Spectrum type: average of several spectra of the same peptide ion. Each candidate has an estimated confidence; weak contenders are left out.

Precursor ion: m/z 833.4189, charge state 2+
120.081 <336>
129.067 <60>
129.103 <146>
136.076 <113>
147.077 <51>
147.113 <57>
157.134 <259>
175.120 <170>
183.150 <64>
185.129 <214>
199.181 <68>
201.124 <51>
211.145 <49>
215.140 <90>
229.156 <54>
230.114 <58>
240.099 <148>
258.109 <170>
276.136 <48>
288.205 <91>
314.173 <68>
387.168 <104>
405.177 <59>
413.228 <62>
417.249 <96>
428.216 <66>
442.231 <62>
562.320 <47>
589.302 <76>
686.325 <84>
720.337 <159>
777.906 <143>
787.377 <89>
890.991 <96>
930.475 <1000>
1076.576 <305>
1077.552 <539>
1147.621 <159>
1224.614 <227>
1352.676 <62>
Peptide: AIEQFFPIGMDEIR
ID confidence: 0.99
Mods: none | Calculated monoisotopic mass: 1664.8232 Da | Intensity explained: 70% | Cleavages seen: 9 of 13 | Protein's organism: Escherichia coli
Fragment assignments:
120.081 <336> [immonium F]
129.067 <60> [n/a]
129.103 <146> [n/a]
136.076 <113> [n/a]
147.077 <51> [n/a]
147.113 <57> [n/a]
157.134 <259> [a(2)]
175.120 <170> [y(1)]
183.150 <64> [PI-CO internal]
185.129 <214> [b(2)]
199.181 <68> [n/a]
201.124 <51> [n/a]
211.145 <49> [PI internal]
215.140 <90> [n/a]
229.156 <54> [n/a]
230.114 <58> [EQ-CO internal]
240.099 <148> [EQ-H2O internal]
258.109 <170> [EQ internal]
276.136 <48> [QF internal]
288.205 <91> [y(2)]
314.173 <68> [b(3)]
387.168 <104> [EQF-H2O internal]
405.177 <59> [EQF internal]
413.228 <62> [n/a]
417.249 <96> [y(3)]
428.216 <66> [n/a]
442.231 <62> [b(4)]
562.320 <47> [n/a]
589.302 <76> [b(5)]
686.325 <84> [n/a]
720.337 <159> [y(6)]
777.906 <143> [n/a]
787.377 <89> [n/a]
890.991 <96> [n/a]
930.475 <1000> [y(8)]
1076.576 <305> [n/a]
1077.552 <539> [y(9)]
1147.621 <159> [n/a]
1224.614 <227> [y(10)]
1352.676 <62> [y(11)]

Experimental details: The sample originates from Escherichia coli. The data were collected using HCD fragmentation.